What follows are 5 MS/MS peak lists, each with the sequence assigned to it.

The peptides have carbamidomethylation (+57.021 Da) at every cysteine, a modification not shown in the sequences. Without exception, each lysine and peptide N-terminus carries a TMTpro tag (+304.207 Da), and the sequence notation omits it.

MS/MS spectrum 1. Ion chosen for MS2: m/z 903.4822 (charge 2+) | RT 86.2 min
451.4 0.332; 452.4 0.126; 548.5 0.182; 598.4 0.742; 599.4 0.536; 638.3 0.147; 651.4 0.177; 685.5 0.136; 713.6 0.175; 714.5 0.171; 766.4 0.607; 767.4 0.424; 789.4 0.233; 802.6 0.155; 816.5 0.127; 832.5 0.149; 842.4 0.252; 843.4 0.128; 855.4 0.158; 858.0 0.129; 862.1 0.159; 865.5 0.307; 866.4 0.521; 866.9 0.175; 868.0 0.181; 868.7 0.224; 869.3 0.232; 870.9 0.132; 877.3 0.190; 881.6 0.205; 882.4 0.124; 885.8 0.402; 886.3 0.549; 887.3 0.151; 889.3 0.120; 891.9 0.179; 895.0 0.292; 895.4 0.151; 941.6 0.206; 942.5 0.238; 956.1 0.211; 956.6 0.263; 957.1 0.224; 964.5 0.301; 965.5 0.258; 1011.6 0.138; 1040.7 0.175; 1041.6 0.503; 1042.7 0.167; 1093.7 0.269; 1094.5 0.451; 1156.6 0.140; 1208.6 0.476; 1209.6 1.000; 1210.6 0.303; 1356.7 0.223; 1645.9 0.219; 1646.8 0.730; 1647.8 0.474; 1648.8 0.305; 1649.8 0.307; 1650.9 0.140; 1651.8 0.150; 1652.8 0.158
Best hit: SMQDVVEDFK (prob. 99%)
Modified residues: only the fixed ones
Species: Homo sapiens
Interpreted peaks:
451.4 0.332 <y1>; 452.4 0.126 <y1 iso1>; 548.5 0.182 <unassigned>; 598.4 0.742 <y2>; 599.4 0.536 <unassigned>; 638.3 0.147 <unassigned>; 651.4 0.177 <b3>; 685.5 0.136 <unassigned>; 713.6 0.175 <y3>; 714.5 0.171 <unassigned>; 766.4 0.607 <b4>; 767.4 0.424 <unassigned>; 789.4 0.233 <unassigned>; 802.6 0.155 <unassigned>; 816.5 0.127 <unassigned>; 832.5 0.149 <unassigned>; 842.4 0.252 <y4>; 843.4 0.128 <y4 iso1>; 855.4 0.158 <unassigned>; 858.0 0.129 <unassigned>; 862.1 0.159 <unassigned>; 865.5 0.307 <b5>; 866.4 0.521 <unassigned>; 866.9 0.175 <unassigned>; 868.0 0.181 <unassigned>; 868.7 0.224 <unassigned>; 869.3 0.232 <unassigned>; 870.9 0.132 <unassigned>; 877.3 0.190 <unassigned>; 881.6 0.205 <unassigned>; 882.4 0.124 <unassigned>; 885.8 0.402 <unassigned>; 886.3 0.549 <unassigned>; 887.3 0.151 <unassigned>; 889.3 0.120 <unassigned>; 891.9 0.179 <unassigned>; 895.0 0.292 <unassigned>; 895.4 0.151 <unassigned>; 941.6 0.206 <y5>; 942.5 0.238 <unassigned>; 956.1 0.211 <unassigned>; 956.6 0.263 <unassigned>; 957.1 0.224 <unassigned>; 964.5 0.301 <b6>; 965.5 0.258 <unassigned>; 1011.6 0.138 <unassigned>; 1040.7 0.175 <y6>; 1041.6 0.503 <unassigned>; 1042.7 0.167 <unassigned>; 1093.7 0.269 <b7>; 1094.5 0.451 <unassigned>; 1156.6 0.140 <unassigned>; 1208.6 0.476 <b8>; 1209.6 1.000 <unassigned>; 1210.6 0.303 <unassigned>; 1356.7 0.223 <unassigned>; 1645.9 0.219 <unassigned>; 1646.8 0.730 <unassigned>; 1647.8 0.474 <unassigned>; 1648.8 0.305 <unassigned>; 1649.8 0.307 <unassigned>; 1650.9 0.140 <unassigned>; 1651.8 0.150 <unassigned>; 1652.8 0.158 <unassigned>

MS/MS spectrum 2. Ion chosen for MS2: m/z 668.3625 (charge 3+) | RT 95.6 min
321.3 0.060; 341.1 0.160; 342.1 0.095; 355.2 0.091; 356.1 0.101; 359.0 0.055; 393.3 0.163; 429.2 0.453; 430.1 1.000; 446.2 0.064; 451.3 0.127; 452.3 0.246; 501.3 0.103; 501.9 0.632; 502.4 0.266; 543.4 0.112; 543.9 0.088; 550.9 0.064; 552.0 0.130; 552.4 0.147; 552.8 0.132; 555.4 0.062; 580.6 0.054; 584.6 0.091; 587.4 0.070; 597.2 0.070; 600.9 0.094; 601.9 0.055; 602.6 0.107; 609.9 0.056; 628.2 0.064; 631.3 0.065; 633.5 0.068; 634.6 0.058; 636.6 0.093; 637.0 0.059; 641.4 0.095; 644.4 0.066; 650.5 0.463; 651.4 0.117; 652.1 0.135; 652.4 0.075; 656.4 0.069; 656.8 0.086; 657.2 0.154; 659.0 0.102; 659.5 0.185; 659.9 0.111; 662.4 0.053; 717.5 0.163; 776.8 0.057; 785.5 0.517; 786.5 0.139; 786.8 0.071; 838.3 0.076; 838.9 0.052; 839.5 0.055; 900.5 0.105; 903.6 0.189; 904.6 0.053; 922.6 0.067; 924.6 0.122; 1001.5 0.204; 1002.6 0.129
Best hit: LGELWVTDPTPDSLR (prob. 90%)
Modified residues: only the fixed ones
Species: Homo sapiens
Interpreted peaks:
321.3 0.060 <unassigned>; 341.1 0.160 <unassigned>; 342.1 0.095 <unassigned>; 355.2 0.091 <unassigned>; 356.1 0.101 <unassigned>; 359.0 0.055 <unassigned>; 393.3 0.163 <y7++>; 429.2 0.453 <unassigned>; 430.1 1.000 <unassigned>; 446.2 0.064 <unassigned>; 451.3 0.127 <unassigned>; 452.3 0.246 <unassigned>; 501.3 0.103 <y9++>; 501.9 0.632 <unassigned>; 502.4 0.266 <unassigned>; 543.4 0.112 <b7-H2O++>; 543.9 0.088 <unassigned>; 550.9 0.064 <y10++>; 552.0 0.130 <unassigned>; 552.4 0.147 <b7++>; 552.8 0.132 <unassigned>; 555.4 0.062 <unassigned>; 580.6 0.054 <unassigned>; 584.6 0.091 <unassigned>; 587.4 0.070 <y5>; 597.2 0.070 <unassigned>; 600.9 0.094 <b8-H2O++>; 601.9 0.055 <unassigned>; 602.6 0.107 <unassigned>; 609.9 0.056 <b8++>; 628.2 0.064 <unassigned>; 631.3 0.065 <unassigned>; 633.5 0.068 <unassigned>; 634.6 0.058 <unassigned>; 636.6 0.093 <unassigned>; 637.0 0.059 <unassigned>; 641.4 0.095 <unassigned>; 644.4 0.066 <unassigned>; 650.5 0.463 <unassigned>; 651.4 0.117 <unassigned>; 652.1 0.135 <unassigned>; 652.4 0.075 <unassigned>; 656.4 0.069 <unassigned>; 656.8 0.086 <unassigned>; 657.2 0.154 <unassigned>; 659.0 0.102 <unassigned>; 659.5 0.185 <unassigned>; 659.9 0.111 <unassigned>; 662.4 0.053 <unassigned>; 717.5 0.163 <b4>; 776.8 0.057 <unassigned>; 785.5 0.517 <y7>; 786.5 0.139 <y7 iso1>; 786.8 0.071 <unassigned>; 838.3 0.076 <unassigned>; 838.9 0.052 <unassigned>; 839.5 0.055 <unassigned>; 900.5 0.105 <y8>; 903.6 0.189 <b5>; 904.6 0.053 <b5 iso1>; 922.6 0.067 <unassigned>; 924.6 0.122 <unassigned>; 1001.5 0.204 <y9>; 1002.6 0.129 <unassigned>

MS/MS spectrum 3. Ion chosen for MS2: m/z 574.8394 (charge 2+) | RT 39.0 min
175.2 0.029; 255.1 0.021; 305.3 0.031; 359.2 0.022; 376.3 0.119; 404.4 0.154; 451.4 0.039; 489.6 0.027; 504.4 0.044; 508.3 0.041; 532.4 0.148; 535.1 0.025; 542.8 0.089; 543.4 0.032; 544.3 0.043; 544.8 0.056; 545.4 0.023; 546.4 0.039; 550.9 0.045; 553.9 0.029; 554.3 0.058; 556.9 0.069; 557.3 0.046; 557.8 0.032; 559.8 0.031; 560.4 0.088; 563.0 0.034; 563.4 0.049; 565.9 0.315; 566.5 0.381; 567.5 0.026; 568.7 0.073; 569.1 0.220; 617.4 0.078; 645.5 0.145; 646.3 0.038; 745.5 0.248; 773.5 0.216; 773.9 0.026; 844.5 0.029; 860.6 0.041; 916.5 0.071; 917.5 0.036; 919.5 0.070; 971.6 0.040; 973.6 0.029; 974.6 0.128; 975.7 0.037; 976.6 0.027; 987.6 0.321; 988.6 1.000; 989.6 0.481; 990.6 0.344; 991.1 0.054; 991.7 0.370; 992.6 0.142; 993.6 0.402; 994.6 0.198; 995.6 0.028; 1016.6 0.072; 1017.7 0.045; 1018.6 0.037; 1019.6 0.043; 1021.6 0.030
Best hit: VQIQSNR (prob. 99%)
Modified residues: only the fixed ones
Species: Homo sapiens
Interpreted peaks:
175.2 0.029 <y1>; 255.1 0.021 <unassigned>; 305.3 0.031 <unassigned>; 359.2 0.022 <y3-NH3>; 376.3 0.119 <y3>; 404.4 0.154 <b1>; 451.4 0.039 <unassigned>; 489.6 0.027 <unassigned>; 504.4 0.044 <unassigned>; 508.3 0.041 <unassigned>; 532.4 0.148 <b2>; 535.1 0.025 <unassigned>; 542.8 0.089 <unassigned>; 543.4 0.032 <unassigned>; 544.3 0.043 <unassigned>; 544.8 0.056 <unassigned>; 545.4 0.023 <unassigned>; 546.4 0.039 <unassigned>; 550.9 0.045 <unassigned>; 553.9 0.029 <unassigned>; 554.3 0.058 <unassigned>; 556.9 0.069 <unassigned>; 557.3 0.046 <unassigned>; 557.8 0.032 <unassigned>; 559.8 0.031 <unassigned>; 560.4 0.088 <unassigned>; 563.0 0.034 <unassigned>; 563.4 0.049 <unassigned>; 565.9 0.315 <p-H2O++>; 566.5 0.381 <unassigned>; 567.5 0.026 <unassigned>; 568.7 0.073 <unassigned>; 569.1 0.220 <unassigned>; 617.4 0.078 <unassigned>; 645.5 0.145 <b3>; 646.3 0.038 <unassigned>; 745.5 0.248 <y6>; 773.5 0.216 <b4>; 773.9 0.026 <unassigned>; 844.5 0.029 <unassigned>; 860.6 0.041 <b5>; 916.5 0.071 <unassigned>; 917.5 0.036 <unassigned>; 919.5 0.070 <unassigned>; 971.6 0.040 <unassigned>; 973.6 0.029 <unassigned>; 974.6 0.128 <b6>; 975.7 0.037 <b6 iso1>; 976.6 0.027 <unassigned>; 987.6 0.321 <unassigned>; 988.6 1.000 <unassigned>; 989.6 0.481 <unassigned>; 990.6 0.344 <unassigned>; 991.1 0.054 <unassigned>; 991.7 0.370 <unassigned>; 992.6 0.142 <unassigned>; 993.6 0.402 <unassigned>; 994.6 0.198 <unassigned>; 995.6 0.028 <unassigned>; 1016.6 0.072 <unassigned>; 1017.7 0.045 <unassigned>; 1018.6 0.037 <unassigned>; 1019.6 0.043 <unassigned>; 1021.6 0.030 <unassigned>

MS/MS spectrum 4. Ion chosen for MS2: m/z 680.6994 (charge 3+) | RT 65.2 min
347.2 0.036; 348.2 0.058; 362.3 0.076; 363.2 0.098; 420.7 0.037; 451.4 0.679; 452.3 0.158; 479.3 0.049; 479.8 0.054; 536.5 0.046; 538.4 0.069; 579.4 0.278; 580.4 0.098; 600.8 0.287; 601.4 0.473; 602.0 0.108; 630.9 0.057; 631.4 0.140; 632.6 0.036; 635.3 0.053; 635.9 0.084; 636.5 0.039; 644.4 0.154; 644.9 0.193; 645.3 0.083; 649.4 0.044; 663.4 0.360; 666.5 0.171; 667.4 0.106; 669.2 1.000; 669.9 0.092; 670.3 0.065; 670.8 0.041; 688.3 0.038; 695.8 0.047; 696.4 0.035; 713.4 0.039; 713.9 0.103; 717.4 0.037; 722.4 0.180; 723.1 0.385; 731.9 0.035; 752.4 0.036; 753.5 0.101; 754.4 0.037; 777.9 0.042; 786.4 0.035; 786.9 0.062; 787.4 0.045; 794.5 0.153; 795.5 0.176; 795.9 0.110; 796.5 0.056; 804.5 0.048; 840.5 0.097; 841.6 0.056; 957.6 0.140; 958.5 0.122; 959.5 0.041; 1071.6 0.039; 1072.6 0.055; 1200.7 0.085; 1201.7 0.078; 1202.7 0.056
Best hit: INVYYNESSSQK (prob. 99%)
Modified residues: only the fixed ones
Species: Homo sapiens
Interpreted peaks:
347.2 0.036 <unassigned>; 348.2 0.058 <unassigned>; 362.3 0.076 <unassigned>; 363.2 0.098 <unassigned>; 420.7 0.037 <y5++>; 451.4 0.679 <y1>; 452.3 0.158 <y1 iso1>; 479.3 0.049 <unassigned>; 479.8 0.054 <unassigned>; 536.5 0.046 <b6++>; 538.4 0.069 <unassigned>; 579.4 0.278 <y2>; 580.4 0.098 <y2 iso1>; 600.8 0.287 <b7++>; 601.4 0.473 <unassigned>; 602.0 0.108 <unassigned>; 630.9 0.057 <unassigned>; 631.4 0.140 <b3>; 632.6 0.036 <unassigned>; 635.3 0.053 <b8-H2O++>; 635.9 0.084 <unassigned>; 636.5 0.039 <unassigned>; 644.4 0.154 <b8++>; 644.9 0.193 <unassigned>; 645.3 0.083 <unassigned>; 649.4 0.044 <y3-NH3>; 663.4 0.360 <unassigned>; 666.5 0.171 <y3>; 667.4 0.106 <unassigned>; 669.2 1.000 <unassigned>; 669.9 0.092 <unassigned>; 670.3 0.065 <unassigned>; 670.8 0.041 <unassigned>; 688.3 0.038 <unassigned>; 695.8 0.047 <unassigned>; 696.4 0.035 <y9-H2O++>; 713.4 0.039 <unassigned>; 713.9 0.103 <unassigned>; 717.4 0.037 <unassigned>; 722.4 0.180 <b10-H2O++>; 723.1 0.385 <unassigned>; 731.9 0.035 <unassigned>; 752.4 0.036 <unassigned>; 753.5 0.101 <y4>; 754.4 0.037 <y4 iso1>; 777.9 0.042 <unassigned>; 786.4 0.035 <b11-H2O++>; 786.9 0.062 <unassigned>; 787.4 0.045 <unassigned>; 794.5 0.153 <b4>; 795.5 0.176 <b11++>; 795.9 0.110 <unassigned>; 796.5 0.056 <unassigned>; 804.5 0.048 <unassigned>; 840.5 0.097 <y5>; 841.6 0.056 <y5 iso1>; 957.6 0.140 <b5>; 958.5 0.122 <unassigned>; 959.5 0.041 <unassigned>; 1071.6 0.039 <b6>; 1072.6 0.055 <unassigned>; 1200.7 0.085 <b7>; 1201.7 0.078 <b7 iso1>; 1202.7 0.056 <unassigned>

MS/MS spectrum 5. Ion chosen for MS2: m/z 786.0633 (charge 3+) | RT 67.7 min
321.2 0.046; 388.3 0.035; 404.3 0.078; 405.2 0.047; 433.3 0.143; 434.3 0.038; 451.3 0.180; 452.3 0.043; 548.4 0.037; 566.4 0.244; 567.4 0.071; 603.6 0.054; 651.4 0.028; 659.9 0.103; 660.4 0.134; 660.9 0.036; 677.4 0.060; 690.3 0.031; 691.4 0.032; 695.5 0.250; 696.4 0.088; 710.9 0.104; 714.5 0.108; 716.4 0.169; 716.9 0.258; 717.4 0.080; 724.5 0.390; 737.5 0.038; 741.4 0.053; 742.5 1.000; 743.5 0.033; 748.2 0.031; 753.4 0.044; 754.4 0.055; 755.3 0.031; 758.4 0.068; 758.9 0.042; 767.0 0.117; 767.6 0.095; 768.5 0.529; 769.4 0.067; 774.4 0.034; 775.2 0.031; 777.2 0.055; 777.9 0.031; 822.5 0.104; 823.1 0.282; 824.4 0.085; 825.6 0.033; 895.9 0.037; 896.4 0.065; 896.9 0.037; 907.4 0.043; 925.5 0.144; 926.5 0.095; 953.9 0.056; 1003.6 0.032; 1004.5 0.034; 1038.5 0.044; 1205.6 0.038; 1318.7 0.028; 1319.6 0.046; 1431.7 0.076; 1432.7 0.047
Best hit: QPCPSESDIITEEDK (prob. 99%)
Modified residues: only the fixed ones
Species: Homo sapiens
Interpreted peaks:
321.2 0.046 <unassigned>; 388.3 0.035 <unassigned>; 404.3 0.078 <unassigned>; 405.2 0.047 <unassigned>; 433.3 0.143 <b1>; 434.3 0.038 <unassigned>; 451.3 0.180 <y1>; 452.3 0.043 <y1 iso1>; 548.4 0.037 <y2-H2O>; 566.4 0.244 <y2>; 567.4 0.071 <unassigned>; 603.6 0.054 <unassigned>; 651.4 0.028 <unassigned>; 659.9 0.103 <b9++>; 660.4 0.134 <unassigned>; 660.9 0.036 <unassigned>; 677.4 0.060 <unassigned>; 690.3 0.031 <b3>; 691.4 0.032 <unassigned>; 695.5 0.250 <y3>; 696.4 0.088 <y3 iso1>; 710.9 0.104 <unassigned>; 714.5 0.108 <unassigned>; 716.4 0.169 <b10++>; 716.9 0.258 <unassigned>; 717.4 0.080 <unassigned>; 724.5 0.390 <unassigned>; 737.5 0.038 <unassigned>; 741.4 0.053 <unassigned>; 742.5 1.000 <unassigned>; 743.5 0.033 <unassigned>; 748.2 0.031 <unassigned>; 753.4 0.044 <unassigned>; 754.4 0.055 <unassigned>; 755.3 0.031 <unassigned>; 758.4 0.068 <unassigned>; 758.9 0.042 <unassigned>; 767.0 0.117 <b11++>; 767.6 0.095 <unassigned>; 768.5 0.529 <unassigned>; 769.4 0.067 <unassigned>; 774.4 0.034 <unassigned>; 775.2 0.031 <unassigned>; 777.2 0.055 <unassigned>; 777.9 0.031 <unassigned>; 822.5 0.104 <b12-H2O++>; 823.1 0.282 <unassigned>; 824.4 0.085 <y4>; 825.6 0.033 <unassigned>; 895.9 0.037 <b13++>; 896.4 0.065 <unassigned>; 896.9 0.037 <unassigned>; 907.4 0.043 <y5-H2O>; 925.5 0.144 <y5>; 926.5 0.095 <y5 iso1>; 953.9 0.056 <unassigned>; 1003.6 0.032 <b6>; 1004.5 0.034 <unassigned>; 1038.5 0.044 <y6>; 1205.6 0.038 <b8>; 1318.7 0.028 <b9>; 1319.6 0.046 <unassigned>; 1431.7 0.076 <b10>; 1432.7 0.047 <b10 iso1>

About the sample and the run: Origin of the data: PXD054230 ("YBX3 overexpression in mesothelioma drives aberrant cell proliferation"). The sample material stems from Homo sapiens. The study examines changes in RNA-binding proteins in malignant pleural mesothelioma using orthogonal organic phase separation (OOPS). Interfaces (RNA-bound proteins) and inputs (total proteome) of three patient-derived mesothelioma cell lines and healthy primary control cells grown under standard conditions were TMT-multiplexed and analysed, with each deposited result covering all cell lines. Sample conditions: material: cultured cells; extract: OOPS interface (RNA-bound proteins); mixed conditions: mesothelioma patient-derived cell lines 7T, 8T, 13T and healthy primary control cells. The protein sample was treated with trypsin for digestion. Fragmentation by CID; spectra measured on Orbitrap Fusion Lumos. Expect fragment mass errors of up to 0.5 m/z.